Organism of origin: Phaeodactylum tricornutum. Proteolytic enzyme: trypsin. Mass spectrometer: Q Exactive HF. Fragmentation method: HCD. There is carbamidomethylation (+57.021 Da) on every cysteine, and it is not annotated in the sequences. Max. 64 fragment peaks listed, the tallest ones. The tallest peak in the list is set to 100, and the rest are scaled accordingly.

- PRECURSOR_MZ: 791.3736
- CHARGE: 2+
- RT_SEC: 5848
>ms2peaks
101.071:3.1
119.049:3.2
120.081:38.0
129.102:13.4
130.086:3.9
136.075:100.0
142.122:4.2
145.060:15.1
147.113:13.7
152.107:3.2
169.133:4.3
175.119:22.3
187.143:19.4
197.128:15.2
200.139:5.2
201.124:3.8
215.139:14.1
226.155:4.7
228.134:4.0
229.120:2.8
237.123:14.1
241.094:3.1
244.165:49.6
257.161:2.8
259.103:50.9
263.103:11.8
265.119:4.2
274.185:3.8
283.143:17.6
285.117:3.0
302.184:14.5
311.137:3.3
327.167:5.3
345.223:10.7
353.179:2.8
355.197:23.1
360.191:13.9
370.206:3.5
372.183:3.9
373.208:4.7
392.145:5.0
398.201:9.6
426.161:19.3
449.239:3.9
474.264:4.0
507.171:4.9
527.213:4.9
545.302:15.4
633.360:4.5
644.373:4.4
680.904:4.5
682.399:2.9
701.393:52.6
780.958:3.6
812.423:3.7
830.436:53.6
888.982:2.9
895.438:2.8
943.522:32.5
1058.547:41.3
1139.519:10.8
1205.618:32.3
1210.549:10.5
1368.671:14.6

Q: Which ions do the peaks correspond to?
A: 120.081 [F immonium] | 129.102 [y1-H2O] | 130.086 [y1-NH3] | 145.060 [b2] | 147.113 [y1] | 226.155 [y2-H2O] | 241.094 [b3-H2O] | 244.165 [y2] | 259.103 [b3] | 355.197 [y3-H2O] | 372.183 [b4] | 373.208 [y3] | 392.145 [int. DEF] | 507.171 [int. DEFD] | 633.360 [y5] | 1139.519 [y9] | 1210.549 [y10]

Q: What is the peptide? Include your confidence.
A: SGNLADEFDFLEPK
Conf.: 99%

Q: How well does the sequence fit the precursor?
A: By calculation the m/z is 791.3752, which means an error of -2.0 ppm.

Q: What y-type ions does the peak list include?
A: y1, y2, y3, y5, y9 and y10.

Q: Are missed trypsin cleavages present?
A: Zero missed sites.

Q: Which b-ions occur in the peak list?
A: b2, b3 and b4.